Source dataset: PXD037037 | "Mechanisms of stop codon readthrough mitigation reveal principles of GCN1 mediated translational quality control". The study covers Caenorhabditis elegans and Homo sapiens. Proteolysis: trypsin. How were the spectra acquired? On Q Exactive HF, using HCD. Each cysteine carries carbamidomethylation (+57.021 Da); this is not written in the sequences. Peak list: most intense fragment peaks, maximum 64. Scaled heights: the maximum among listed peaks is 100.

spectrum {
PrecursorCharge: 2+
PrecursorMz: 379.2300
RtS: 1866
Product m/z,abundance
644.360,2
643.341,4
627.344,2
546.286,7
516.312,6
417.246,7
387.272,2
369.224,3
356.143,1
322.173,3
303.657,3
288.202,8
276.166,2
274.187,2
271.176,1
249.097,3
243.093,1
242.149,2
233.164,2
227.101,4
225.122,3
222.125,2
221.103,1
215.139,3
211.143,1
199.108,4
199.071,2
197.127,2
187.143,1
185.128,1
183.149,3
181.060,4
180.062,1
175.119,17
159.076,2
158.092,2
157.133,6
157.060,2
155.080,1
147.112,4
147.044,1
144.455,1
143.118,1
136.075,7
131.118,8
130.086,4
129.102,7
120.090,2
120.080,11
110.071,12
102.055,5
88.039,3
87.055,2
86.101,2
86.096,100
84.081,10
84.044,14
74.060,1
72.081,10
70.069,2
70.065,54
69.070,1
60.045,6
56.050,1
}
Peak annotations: y1 +R = 175.12; y2 +L = 288.20; y3 +V = 387.27; y4 +E = 516.31; b2 +IA = 185.13; b3 +G = 242.15; y1-NH3 = 158.09; y2-NH3 = 271.18; y6-NH3 = 627.34; a2 = 157.13; imm V = 72.08; imm E-H2O = 84.04; imm L/I = 86.10; imm E = 102.06
What it could be:
#1 IAGEVLR [0.95]
Molecular formula: C33H60N10O10
Mass error: -5.2 ppm
Explained intensity: 45%
Bond coverage: 5 of 6
Protein match: GPR180/TMEM145 transmembrane domain-containing protein (CELE_T04F8.2, Q22162)
Protein positions: 284-290
Order not shown by the fragments: I1-A2